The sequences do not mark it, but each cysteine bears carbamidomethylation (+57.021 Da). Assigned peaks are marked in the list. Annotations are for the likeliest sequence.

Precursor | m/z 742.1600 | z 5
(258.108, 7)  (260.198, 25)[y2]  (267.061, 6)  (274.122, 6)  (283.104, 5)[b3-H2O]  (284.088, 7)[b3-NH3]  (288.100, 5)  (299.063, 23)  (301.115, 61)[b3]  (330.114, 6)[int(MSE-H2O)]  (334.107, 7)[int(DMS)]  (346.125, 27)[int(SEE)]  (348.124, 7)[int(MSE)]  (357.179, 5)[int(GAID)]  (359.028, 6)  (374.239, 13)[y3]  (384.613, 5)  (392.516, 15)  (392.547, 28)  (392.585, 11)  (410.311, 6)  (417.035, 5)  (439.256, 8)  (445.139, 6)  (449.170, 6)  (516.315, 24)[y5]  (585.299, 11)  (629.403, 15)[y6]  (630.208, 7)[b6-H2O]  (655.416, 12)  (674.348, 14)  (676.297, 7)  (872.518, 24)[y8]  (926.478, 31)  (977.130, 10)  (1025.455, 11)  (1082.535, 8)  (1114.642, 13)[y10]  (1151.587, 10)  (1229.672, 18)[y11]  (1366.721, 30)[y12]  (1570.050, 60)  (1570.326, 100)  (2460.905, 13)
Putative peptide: NADMSEEMQEDAIHIAAGAIDKHDLEKDIAANIK
Reliability: 90%
Also possible: none
PTMs: none; Error: +0.6 ppm; Protein match: Dynein light chain (DLC, Q94758); Observed mass: 3705.764 Da; Residues the ladder does not order: N1-D3, M4-K22, L25-E26, K27-D28, I33-K34

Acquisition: Species of origin: Schistosoma mansoni. Sample conditions: material: esophageal fragment; time: adult, 45 days after mouse infection. Digestion of the proteins employed trypsin.